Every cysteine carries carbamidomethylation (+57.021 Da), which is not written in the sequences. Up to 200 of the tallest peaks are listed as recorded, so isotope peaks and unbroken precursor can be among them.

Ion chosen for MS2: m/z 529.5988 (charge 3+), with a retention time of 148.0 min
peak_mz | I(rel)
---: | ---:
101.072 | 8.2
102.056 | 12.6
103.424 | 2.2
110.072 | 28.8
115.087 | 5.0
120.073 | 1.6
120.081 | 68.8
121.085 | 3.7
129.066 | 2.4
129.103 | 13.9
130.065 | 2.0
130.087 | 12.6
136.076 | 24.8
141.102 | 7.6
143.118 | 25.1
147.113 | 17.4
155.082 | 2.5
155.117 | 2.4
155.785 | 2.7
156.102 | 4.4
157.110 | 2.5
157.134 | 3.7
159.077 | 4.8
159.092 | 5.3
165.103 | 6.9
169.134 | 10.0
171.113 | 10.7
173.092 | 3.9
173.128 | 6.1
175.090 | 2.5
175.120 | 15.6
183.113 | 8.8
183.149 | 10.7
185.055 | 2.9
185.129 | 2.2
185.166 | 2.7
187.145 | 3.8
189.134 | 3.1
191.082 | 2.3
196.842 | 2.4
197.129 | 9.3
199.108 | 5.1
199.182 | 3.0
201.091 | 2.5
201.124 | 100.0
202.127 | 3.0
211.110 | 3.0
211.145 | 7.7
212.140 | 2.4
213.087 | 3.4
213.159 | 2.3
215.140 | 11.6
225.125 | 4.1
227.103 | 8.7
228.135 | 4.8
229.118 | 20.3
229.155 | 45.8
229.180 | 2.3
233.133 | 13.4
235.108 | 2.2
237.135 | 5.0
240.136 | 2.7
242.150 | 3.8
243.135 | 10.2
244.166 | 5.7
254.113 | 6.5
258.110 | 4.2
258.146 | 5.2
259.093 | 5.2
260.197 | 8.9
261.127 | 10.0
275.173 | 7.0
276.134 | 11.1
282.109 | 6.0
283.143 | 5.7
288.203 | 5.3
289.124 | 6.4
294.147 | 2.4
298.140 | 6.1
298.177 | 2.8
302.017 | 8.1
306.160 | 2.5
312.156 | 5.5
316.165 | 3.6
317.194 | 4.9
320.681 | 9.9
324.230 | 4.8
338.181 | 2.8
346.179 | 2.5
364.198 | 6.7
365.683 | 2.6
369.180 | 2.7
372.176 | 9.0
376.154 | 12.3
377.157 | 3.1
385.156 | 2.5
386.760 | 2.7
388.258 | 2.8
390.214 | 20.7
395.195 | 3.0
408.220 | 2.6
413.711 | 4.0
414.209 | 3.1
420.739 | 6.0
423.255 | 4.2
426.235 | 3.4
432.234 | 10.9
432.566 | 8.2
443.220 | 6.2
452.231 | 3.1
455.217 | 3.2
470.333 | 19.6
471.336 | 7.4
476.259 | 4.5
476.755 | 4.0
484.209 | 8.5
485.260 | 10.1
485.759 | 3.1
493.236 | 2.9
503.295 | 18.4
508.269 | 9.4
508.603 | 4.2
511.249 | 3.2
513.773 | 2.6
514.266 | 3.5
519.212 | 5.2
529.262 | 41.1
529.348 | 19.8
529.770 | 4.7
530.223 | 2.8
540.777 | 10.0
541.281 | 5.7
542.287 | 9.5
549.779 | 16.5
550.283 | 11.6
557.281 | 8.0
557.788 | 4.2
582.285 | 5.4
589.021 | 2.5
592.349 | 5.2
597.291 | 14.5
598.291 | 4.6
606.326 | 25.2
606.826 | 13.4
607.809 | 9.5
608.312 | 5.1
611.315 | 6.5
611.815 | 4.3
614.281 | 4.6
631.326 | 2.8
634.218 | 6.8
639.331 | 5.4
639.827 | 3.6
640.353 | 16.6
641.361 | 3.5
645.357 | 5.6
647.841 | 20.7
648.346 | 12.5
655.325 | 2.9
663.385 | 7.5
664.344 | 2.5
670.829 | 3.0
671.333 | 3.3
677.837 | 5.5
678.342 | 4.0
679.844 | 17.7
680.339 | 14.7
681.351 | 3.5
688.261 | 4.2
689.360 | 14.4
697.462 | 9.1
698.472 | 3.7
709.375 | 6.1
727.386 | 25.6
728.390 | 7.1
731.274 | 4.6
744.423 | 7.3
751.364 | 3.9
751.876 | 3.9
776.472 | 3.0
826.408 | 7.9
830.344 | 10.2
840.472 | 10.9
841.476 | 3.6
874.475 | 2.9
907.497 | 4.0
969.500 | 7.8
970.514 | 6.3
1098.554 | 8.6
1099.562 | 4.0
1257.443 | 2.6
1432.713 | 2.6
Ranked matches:
1. DIM(+15.99)LEELSHLSNR(+14.02) [very weak, 35%]
Precursor neutral mass: 1585.775 Da
Matched peaks: immonium E = 102.056, immonium H = 110.072, y1 = 189.134, a2 = 201.124, a2 isotope = 202.127, b2-H2O = 211.110, b2 = 229.118, b3-CH4SO = 312.156, y5^2+ = 320.681, internal LSH = 338.181, y6^2+ = 364.198, internal LEE = 372.176, b3 = 376.154, b3 isotope = 377.157, y3 = 390.214, y7^2+ = 420.739, y8-H2O^2+ = 476.259, y8^2+ = 485.260, y8^2+ isotope = 485.759, y4 = 503.295, prec-CH4SO^3+ = 508.269, prec-CH4SO^3+ isotope = 508.603, internal M(+15.99)LEE = 519.212, y9-H2O^2+ = 540.777, y9-H2O^2+ isotope = 541.281, y9^2+ = 549.779, y9^2+ isotope = 550.283, y10^2+ = 606.326, y10^2+ isotope = 606.826, y5 = 640.353, y5 isotope = 641.361, y11-CH4SO^2+ = 647.841, y11-CH4SO^2+ isotope = 648.346, y11-H2O^2+ = 670.829, y11-NH3^2+ = 671.333, y11^2+ = 679.844, y6-H2O = 709.375, y6 = 727.386, y6 isotope = 728.390, y7 = 840.472, y7 isotope = 841.476, y8 = 969.500, y9 = 1098.554, y9 isotope = 1099.562

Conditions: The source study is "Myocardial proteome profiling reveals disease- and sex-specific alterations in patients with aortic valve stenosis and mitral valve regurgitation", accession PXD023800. Derived from Homo sapiens. Experimental condition: run type: pooled QC; method: Q Exactive HF-X, label-free data-dependent acquisition, unfractionated. The sample was digested using trypsin. MS2 fragmentation method: HCD.